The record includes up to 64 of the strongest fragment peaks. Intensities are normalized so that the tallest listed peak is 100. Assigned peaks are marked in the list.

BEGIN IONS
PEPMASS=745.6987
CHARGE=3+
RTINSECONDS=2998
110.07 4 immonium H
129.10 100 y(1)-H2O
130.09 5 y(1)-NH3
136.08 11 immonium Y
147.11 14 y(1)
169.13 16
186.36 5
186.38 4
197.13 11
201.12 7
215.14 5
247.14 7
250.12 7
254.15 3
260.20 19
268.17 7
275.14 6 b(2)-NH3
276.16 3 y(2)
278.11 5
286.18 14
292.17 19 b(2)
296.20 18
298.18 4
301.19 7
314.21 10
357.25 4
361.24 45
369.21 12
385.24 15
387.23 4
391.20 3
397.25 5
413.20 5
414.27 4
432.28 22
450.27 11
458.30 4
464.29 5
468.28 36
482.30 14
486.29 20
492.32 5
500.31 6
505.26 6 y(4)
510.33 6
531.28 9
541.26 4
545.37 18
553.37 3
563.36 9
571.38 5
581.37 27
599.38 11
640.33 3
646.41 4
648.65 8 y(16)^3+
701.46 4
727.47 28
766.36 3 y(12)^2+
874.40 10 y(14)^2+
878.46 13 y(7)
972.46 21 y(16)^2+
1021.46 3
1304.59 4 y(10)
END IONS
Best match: YKPVTN[+0.9840]QVEC[+57.0215]HPYLTQEK (85%)
Elemental formula: C99H151N25O32S | Calculated mass: 2234.0678 Da | Share of listed intensity explained: 31% | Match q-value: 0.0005 | Precursor neutral mass: 2234.074 Da | Order not shown by the fragments: Y1-K2, P3-V4, T5-N6, Q7-V8, E9-H11, P12-L14, T15-Q16

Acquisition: The study's record names Homo sapiens and Mus musculus. Experimental condition: material: pancreatic islets. Enzyme used for proteolysis: trypsin. Precursors were fragmented using HCD; instrument: Q Exactive.